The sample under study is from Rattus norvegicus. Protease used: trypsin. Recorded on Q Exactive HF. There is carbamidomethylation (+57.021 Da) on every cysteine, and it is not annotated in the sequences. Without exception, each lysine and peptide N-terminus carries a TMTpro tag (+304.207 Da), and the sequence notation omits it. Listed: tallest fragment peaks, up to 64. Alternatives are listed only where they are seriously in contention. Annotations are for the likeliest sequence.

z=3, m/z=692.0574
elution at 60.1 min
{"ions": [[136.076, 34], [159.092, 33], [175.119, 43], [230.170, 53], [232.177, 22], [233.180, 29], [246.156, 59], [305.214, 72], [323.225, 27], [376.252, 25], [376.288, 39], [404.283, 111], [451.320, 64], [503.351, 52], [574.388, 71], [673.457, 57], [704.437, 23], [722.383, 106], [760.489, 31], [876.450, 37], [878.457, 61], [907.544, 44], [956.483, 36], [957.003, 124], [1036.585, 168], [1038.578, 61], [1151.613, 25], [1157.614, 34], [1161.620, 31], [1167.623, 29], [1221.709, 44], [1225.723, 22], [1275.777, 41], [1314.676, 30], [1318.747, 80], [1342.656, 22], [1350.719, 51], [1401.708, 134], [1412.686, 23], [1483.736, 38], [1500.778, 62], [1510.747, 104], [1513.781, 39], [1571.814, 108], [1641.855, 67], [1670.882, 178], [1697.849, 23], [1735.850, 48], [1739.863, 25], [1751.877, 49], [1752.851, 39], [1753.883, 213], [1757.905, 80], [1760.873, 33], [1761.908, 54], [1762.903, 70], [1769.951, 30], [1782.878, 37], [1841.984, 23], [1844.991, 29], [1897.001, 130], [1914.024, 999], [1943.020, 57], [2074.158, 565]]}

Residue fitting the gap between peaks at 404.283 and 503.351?
The distance between the peaks is 99.068, which fits the residue mass of valine (V), 99.068.

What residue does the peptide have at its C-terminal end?
Lysine [K].

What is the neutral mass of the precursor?
From (m/z − 1.00728) × 3 we get 2073.150 Da.

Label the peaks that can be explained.
y1 (451.320); y4 (907.544); y5 (1036.585); y6 (1151.613); y7 (1314.676); y8 (1401.708); y9 (1500.778); y10 (1571.814); y11 (1670.882); b1 (404.283); b2 (503.351); b3 (574.388); b4 (673.457); b5 (760.489); b7 (1038.578); b8 (1167.623); y3-NH3 (704.437); a1 (376.288); p (2074.158); immonium Y (136.076); immonium W (159.092); tag ion (305.214)

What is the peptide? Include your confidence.
1) VVAVSYDEWNRK [99%]

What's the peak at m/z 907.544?
That peak, m/z 907.544, is y4: the last 4 residues (WNRK), charge 1+.